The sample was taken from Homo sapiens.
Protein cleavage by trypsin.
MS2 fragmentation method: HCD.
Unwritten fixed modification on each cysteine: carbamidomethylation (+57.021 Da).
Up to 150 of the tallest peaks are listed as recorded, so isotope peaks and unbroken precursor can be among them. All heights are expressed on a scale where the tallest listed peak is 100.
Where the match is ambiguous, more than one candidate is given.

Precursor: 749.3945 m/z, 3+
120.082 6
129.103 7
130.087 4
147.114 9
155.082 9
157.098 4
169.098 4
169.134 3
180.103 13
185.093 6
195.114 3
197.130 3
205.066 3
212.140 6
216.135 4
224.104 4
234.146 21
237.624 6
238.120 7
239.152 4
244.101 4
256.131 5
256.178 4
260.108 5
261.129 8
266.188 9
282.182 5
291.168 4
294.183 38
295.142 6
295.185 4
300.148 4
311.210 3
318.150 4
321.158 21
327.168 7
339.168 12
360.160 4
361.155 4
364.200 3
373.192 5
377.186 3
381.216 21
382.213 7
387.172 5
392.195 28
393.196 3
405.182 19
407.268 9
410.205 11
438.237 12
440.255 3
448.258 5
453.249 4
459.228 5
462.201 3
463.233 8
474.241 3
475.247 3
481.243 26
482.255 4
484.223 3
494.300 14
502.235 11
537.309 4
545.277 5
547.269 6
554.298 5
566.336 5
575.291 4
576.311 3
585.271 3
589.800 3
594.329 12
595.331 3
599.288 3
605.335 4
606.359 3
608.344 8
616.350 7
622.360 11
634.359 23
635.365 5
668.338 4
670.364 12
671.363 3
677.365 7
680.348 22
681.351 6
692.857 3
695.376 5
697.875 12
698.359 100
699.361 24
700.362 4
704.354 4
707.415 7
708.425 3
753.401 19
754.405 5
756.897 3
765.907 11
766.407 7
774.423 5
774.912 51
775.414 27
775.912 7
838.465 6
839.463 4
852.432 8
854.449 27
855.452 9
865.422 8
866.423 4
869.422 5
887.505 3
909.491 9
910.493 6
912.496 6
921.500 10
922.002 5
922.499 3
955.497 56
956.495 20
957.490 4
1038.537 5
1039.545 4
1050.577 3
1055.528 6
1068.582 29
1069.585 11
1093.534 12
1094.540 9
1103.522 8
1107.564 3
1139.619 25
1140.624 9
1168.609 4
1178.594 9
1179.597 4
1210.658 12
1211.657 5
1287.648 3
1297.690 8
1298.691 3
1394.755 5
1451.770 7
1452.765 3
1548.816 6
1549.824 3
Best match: LM[Oxidation]GSPPVPGPSAALTTMQLFSK
Confidence: 0.99
Modified residues: oxidation on M2 | Chemical formula: C100H164N24O30S2 | Calculated mass: 2245.1487 Da | Error: +5.8 ppm | Share of listed intensity explained: 71% | Cleavages seen: 20 of 21 | Organism: Homo sapiens | Neutral mass: 2245.162 Da
Fragment annotation:
120.082,immonium F
129.103,y1-H2O
130.087,y1-NH3
147.114,y1
155.082,int(PG)
157.098,int(SP-CO)
185.093,int(SP)
195.114,int(PP)
197.130,b2-CH4SO
205.066,int(M[Oxidation]G)
216.135,y2-H2O
234.146,y2
238.120,int(PSA-H2O)
256.131,int(PSA)
260.108,int(MQ)
261.129,b2
294.183,int(PPV)
295.185,int(PPV) isotope
318.150,b3
327.168,int(PSAA)
339.168,int(GSPP)
361.155,int(TMQ)
373.192,int(MQL)
377.186,a4
381.216,y3
387.172,b4-H2O
405.182,b4
410.205,int(PGPSA)
438.237,b5-CH4SO
440.255,int(PSAAL)
448.258,int(PPVPG)
462.201,int(TTMQ)
474.241,a5
481.243,int(PGPSAA)
484.223,b5-H2O
494.300,y4
502.235,b5
599.288,b6
605.335,y5-NH3
622.360,y5
634.359,b7-CH4SO
635.365,b7-CH4SO isotope
670.364,a7
671.363,a7 isotope
680.348,b7-H2O
681.351,b7-H2O isotope
697.875,y13 2+
698.359,b7
699.361,b7 isotope
700.362,b7 2nd isotope
753.401,y6
754.405,y6 isotope
765.907,y15-H2O 2+
766.407,y15-H2O 2+ isotope
774.912,y15 2+
775.414,y15 2+ isotope
775.912,y15 2+ 2nd isotope
852.432,b9
854.449,y7
855.452,y7 isotope
912.496,y18-H2O 2+
921.500,y18 2+
922.002,y18 2+ isotope
922.499,y18 2+ 2nd isotope
955.497,y8
956.495,y8 isotope
957.490,y8 2nd isotope
1050.577,y9-H2O
1068.582,y9
1069.585,y9 isotope
1107.564,b12
1139.619,y10
1140.624,y10 isotope
1178.594,b13
1179.597,b13 isotope
1210.658,y11
1211.657,y11 isotope
1297.690,y12
1298.691,y12 isotope
1394.755,y13
1451.770,y14
1452.765,y14 isotope
1548.816,y15
1549.824,y15 isotope